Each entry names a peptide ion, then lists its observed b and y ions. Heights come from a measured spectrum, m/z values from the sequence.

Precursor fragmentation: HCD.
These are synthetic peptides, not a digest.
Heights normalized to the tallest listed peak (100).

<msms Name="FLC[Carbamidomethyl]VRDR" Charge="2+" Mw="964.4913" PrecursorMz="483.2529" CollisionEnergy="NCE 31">
<Mz>175.1190 261.1598 273.1613 290.1459 353.1767 409.7187 421.1904 446.2470 520.2588 545.3154 676.3599 705.3461 791.3868 818.4301</Mz>
<abundance>100 25 4 11 21 33 13 3 1 5 7 15 59 3</abundance>
<label>"y1" "b2" "y4++" "y2" "y5++" "y6++" "b3" "y3" "b4" "y4" "b5" "y5" "b6" "y6"</label>
</msms>

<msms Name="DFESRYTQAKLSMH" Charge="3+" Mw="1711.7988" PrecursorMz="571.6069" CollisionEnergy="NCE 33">
<Mz>156.0768 263.1026 287.1172 308.1678 374.1493 487.2333 615.3283 635.2784 661.3377 670.3357 686.3654 713.8517 725.8590 798.3417 814.4240 1098.4851</Mz>
<abundance>100 7 4 2 6 8 4 2 7 2 4 2 11 2 2 3</abundance>
<label>"y1" "b2" "y2" "y5++" "y3" "y4" "y5" "b5" "y11++" "b11++" "y6" "b12++" "y12++" "b6" "y7" "b9"</label>
</msms>

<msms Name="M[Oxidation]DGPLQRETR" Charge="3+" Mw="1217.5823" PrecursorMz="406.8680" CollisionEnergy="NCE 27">
<Mz>175.1190 263.0696 276.1666 281.1588 320.0911 345.1881 401.7301 405.2092 450.2565 478.7672 536.2807</Mz>
<abundance>5 7 19 8 1 20 14 3 40 100 47</abundance>
<label>"y1" "b2" "y2" "y4++" "b3" "y5++" "y6++" "y3" "y7++" "y8++" "y9++"</label>
</msms>

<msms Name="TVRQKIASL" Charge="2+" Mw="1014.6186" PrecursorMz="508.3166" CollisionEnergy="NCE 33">
<Mz>132.1019 201.1234 219.1339 290.1711 307.1927 357.2245 363.7347 399.2532 403.2551 408.2585 442.7693 457.7927 531.3501 613.3780 659.4086 726.4621 797.4992 815.5098 884.5312 914.5782</Mz>
<abundance>34 29 100 18 14 19 53 80 3 5 46 3 3 91 2 79 64 13 7 1</abundance>
<label>"y1" "b2" "y2" "y3" "b5++" "b3" "b6++" "b7++" "y4" "y7++" "b8++" "y8++" "y5" "b5" "y6" "b6" "b7" "y7" "b8" "y8"</label>
</msms>

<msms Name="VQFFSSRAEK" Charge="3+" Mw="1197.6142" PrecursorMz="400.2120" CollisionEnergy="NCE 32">
<Mz>147.1128 228.1343 252.1505 276.1554 295.6665 339.1825 347.1925 375.2027 412.7167 462.2403 486.2509 503.2936 550.2802 590.3256 677.3577 696.3351 824.4261 971.4945</Mz>
<abundance>24 16 2 2 9 28 13 1 100 4 55 2 3 19 100 14 51 4</abundance>
<label>"y1" "b2" "y4++" "y2" "y5++" "y6++" "y3" "b3" "y7++" "b8++" "y8++" "y4" "y9++" "y5" "y6" "b6" "y7" "y8"</label>
</msms>

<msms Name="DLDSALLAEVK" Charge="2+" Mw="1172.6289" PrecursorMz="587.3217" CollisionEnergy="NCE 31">
<Mz>147.1128 229.1183 246.1812 344.1452 375.2238 431.1772 446.2609 502.2144 559.3450 672.4291 743.4662 799.4196 830.4982 945.5251</Mz>
<abundance>10 51 14 23 8 9 25 5 23 35 30 5 41 100</abundance>
<label>"y1" "b2" "y2" "b3" "y3" "b4" "y4" "b5" "y5" "y6" "y7" "b8" "y8" "y9"</label>
</msms>

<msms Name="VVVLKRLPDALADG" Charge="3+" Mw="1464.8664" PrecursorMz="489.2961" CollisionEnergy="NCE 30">
<Mz>191.0663 199.1441 262.1034 298.2125 411.2966 510.8318 546.3504 584.8379 602.8925 634.3721 638.4110 683.9062 695.4927 695.9245 808.5767 1020.6564 1091.6935</Mz>
<abundance>88 100 6 39 6 13 43 2 41 6 21 2 5 61 7 2 5</abundance>
<label>"y2" "b2" "y3" "b3" "b4" "b9++" "b10++" "y11++" "b11++" "y12++" "b12++" "y13++" "b6" "b13++" "b7" "b9" "b10"</label>
</msms>

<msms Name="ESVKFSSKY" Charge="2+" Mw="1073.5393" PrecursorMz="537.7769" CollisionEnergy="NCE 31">
<Mz>182.0812 217.0819 310.1761 316.1503 380.2054 397.2082 429.7396 444.2453 447.2400 473.2556 484.2402 591.3137 631.3086 678.3457 759.4036 765.3777 858.4720 893.4727 945.5040</Mz>
<abundance>100 44 39 7 23 21 32 11 56 57 46 29 89 16 68 88 26 34 13</abundance>
<label>"y1" "b2" "y2" "b3" "y6++" "y3" "y7++" "b4" "b8++" "y8++" "y4" "b5" "y5" "b6" "y6" "b7" "y7" "b8" "y8"</label>
</msms>

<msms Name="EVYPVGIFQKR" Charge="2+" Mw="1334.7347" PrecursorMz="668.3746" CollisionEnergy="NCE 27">
<Mz>175.1190 229.1183 303.2139 374.7269 392.1816 424.2610 431.2725 472.7874 489.2344 554.3191 578.3409 603.8533 691.4250 748.4464 758.4083 847.5148 944.5676 1107.6310</Mz>
<abundance>5 33 1 3 7 4 2 100 2 77 13 2 5 34 1 12 80 11</abundance>
<label>"y1" "b2" "y2" "y6++" "b3" "y7++" "y3" "y8++" "b4" "y9++" "y4" "y10++" "y5" "y6" "b7" "y7" "y8" "y9"</label>
</msms>